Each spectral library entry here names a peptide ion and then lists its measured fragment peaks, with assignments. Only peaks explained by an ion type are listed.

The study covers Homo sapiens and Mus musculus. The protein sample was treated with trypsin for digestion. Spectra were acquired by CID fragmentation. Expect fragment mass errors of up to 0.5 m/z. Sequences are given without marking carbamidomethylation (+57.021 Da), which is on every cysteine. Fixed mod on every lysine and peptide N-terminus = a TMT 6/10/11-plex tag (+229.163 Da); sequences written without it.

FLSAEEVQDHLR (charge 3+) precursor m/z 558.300
377.24 0.065 b1
384.23 0.347 y6²⁺
425.09 0.323 y3
439.64 0.288 y7-H2O²⁺
448.63 0.345 y7²⁺
453.59 0.148 b6²⁺
490.17 0.080 b2
503.26 0.250 b7²⁺
513.42 0.071 y8²⁺
540.18 0.881 y4
541.21 0.164 y4 isotope
549.32 0.193 a3
552.39 0.726 parent-H2O³⁺
577.31 0.246 b3
648.31 0.619 b4
668.31 1.000 y5
669.37 0.267 y5 isotope
693.24 0.218 b10²⁺
750.35 0.236 b11²⁺ or y6-NH3
767.34 0.387 y6
768.51 0.128 y6 isotope
777.36 0.785 b5
778.43 0.188 b5 isotope
1005.35 0.104 b7
How sure: very strong